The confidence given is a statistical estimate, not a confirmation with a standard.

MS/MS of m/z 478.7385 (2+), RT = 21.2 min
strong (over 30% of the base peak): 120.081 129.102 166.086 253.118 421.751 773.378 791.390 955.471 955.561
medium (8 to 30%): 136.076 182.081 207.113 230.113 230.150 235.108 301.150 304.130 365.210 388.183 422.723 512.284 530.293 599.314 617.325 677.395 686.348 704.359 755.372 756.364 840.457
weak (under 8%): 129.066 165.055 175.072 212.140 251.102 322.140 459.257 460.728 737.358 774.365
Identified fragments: y1 = 166.086, y2 = 253.118, b2 = 230.150, b4 = 459.257, b5 = 530.293, b6 = 617.325, b7 = 704.359, b8 = 791.390, y2-H2O = 235.108, y3-H2O = 322.140, b2-H2O = 212.140, b5-H2O = 512.284, b6-H2O = 599.314, b7-H2O = 686.348, b8-H2O = 773.378, b8-NH3 = 774.365, int. SS = 175.072, int. TQ = 230.113, int. TQA = 301.150, int. TQAS = 388.183, imm(F) = 120.081
Candidate peptides: {"TKTQASSSF": "very high, 99%"}
PTMs: none
Chemical formula: C40H65N11O16
Theoretical neutral mass: 955.4611 Da
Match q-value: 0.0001
Measured neutral mass: 955.462 Da
Order not fixed by the main ion series: T1-K2, T3-Q4

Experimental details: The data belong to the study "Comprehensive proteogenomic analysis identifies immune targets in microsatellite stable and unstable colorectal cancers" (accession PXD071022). Sample from Homo sapiens. Sample details: material: primary tumor tissue (colon); clinical group: colorectal adenocarcinoma; extract: HLA class I peptides (W6/32 immunoprecipitation). Sample preparation did not include digestion with a protease. MS used: Orbitrap Ascend.